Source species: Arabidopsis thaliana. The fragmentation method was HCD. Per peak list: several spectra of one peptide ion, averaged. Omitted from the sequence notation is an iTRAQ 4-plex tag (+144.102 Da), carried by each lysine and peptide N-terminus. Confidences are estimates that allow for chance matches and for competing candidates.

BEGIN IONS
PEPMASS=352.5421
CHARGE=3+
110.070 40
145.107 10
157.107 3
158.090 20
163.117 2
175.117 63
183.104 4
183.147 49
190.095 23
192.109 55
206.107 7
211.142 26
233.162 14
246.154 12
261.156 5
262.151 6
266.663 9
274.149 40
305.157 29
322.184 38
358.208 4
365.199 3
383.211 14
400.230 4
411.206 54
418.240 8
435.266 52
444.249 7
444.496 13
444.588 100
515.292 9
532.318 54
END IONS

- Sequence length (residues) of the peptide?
  Residue count: 7.

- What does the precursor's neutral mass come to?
  1054.604 Da; that is (m/z − 1.00728) times 3.

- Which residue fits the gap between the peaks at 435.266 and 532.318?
  Between the peaks lies a gap of 97.052, matching proline (P), for which the residue mass is 97.053.

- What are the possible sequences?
  EHIPLFR (99%)

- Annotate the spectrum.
  175.12,y_1
532.32,y_4
411.21,b_2
435.27,y_3
183.15,int IP-CO
110.07,imm(H)
274.15,b_1
322.18,y_2
305.16,y_2-NH3
211.14,int IP
158.09,y_1-NH3
383.21,a_2
233.16,int LF-CO
246.15,a_1
145.11,intact tag
515.29,y_4-NH3
266.66,y_4++
418.24,y_3-NH3
206.11,b_2++
261.16,int LF
358.21,int PLF
157.11,y_1-H2O

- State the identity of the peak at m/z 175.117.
  The annotation at m/z 175.117 is y_1, which stands for the last residue (R), charge 1+.

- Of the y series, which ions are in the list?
  y1, y2, y3 and y4.

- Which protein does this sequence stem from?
  Protochlorophyllide reductase A, chloroplastic (PORA, Q42536), residues 322 to 328 (other genes whose proteins hold it: 2).

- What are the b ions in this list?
  b1 and b2.